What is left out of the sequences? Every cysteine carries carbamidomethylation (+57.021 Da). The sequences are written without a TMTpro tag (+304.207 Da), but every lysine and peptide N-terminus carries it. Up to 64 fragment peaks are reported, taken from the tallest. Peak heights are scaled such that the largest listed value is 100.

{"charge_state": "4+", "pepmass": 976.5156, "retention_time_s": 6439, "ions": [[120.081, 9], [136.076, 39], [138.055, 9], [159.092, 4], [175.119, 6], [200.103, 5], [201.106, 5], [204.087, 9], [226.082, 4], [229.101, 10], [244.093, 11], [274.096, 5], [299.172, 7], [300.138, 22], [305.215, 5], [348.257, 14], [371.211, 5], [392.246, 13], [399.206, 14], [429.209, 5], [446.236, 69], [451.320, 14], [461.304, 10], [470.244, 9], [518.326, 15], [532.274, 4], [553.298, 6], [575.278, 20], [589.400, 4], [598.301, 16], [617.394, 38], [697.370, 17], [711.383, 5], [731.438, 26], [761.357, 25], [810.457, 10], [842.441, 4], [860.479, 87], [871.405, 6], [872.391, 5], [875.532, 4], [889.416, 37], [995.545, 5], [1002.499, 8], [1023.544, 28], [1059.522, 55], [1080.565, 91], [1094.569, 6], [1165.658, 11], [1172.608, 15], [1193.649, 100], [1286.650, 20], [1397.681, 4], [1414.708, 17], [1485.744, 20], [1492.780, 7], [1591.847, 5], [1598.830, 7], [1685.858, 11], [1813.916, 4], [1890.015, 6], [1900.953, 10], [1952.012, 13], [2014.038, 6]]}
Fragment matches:
y1+ 175.12
y4+ 446.24
y5+ 575.28
y6+ 761.36
y7+ 889.42
y8+ 1002.50
y9+ 1059.52
y10+ 1172.61
y11+ 1286.65
y12+ 1414.71
y13+ 1485.74
y14+ 1598.83
y15+ 1685.86
y16+ 1813.92
y17+ 1900.95
y18+ 2014.04
b2+ 461.30
b3+ 518.33
b4+ 617.39
b5+ 731.44
b6+ 860.48
b7+ 1023.54
b8+ 1080.57
b9+ 1193.65
b12+ 1492.78
b13+ 1591.85
b16+ 1890.02
y4-NH3+ 429.21
y7-H2O+ 871.41
y7-NH3+ 872.39
y12-NH3+ 1397.68
a4+ 589.40
a7+ 995.55
a9+ 1165.66
p++ 1952.01
AQ internal 200.10
PM-CO internal 201.11
NE-H2O internal 226.08
PM internal 229.10
NE internal 244.09
VAQ internal 299.17
PMA internal 300.14
GLPM internal 399.21
PMAVA internal 470.24
PMAVAQ internal 598.30
Y immonium 136.08
W immonium 159.09
tag ion 305.22
Candidate: GVGVNEYGLPMAVAQVLSQSLAQNLGIQWEPSSR
Conf.: near certain, 99%
Modified residues: only the fixed ones
Theoretical neutral mass: 3902.0321 Da
Intensity explained: 88%
Bonds covered: 26 of 33
Neutral mass: 3902.033 Da

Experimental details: Sampled organism(s): Rattus norvegicus. The sample: material: hippocampus; time: aged (70 weeks old at start); tmt mix: ethanol gavage and water gavage rats; fraction: 2. Digestion of the proteins employed trypsin. These spectra were measured on Q Exactive HF.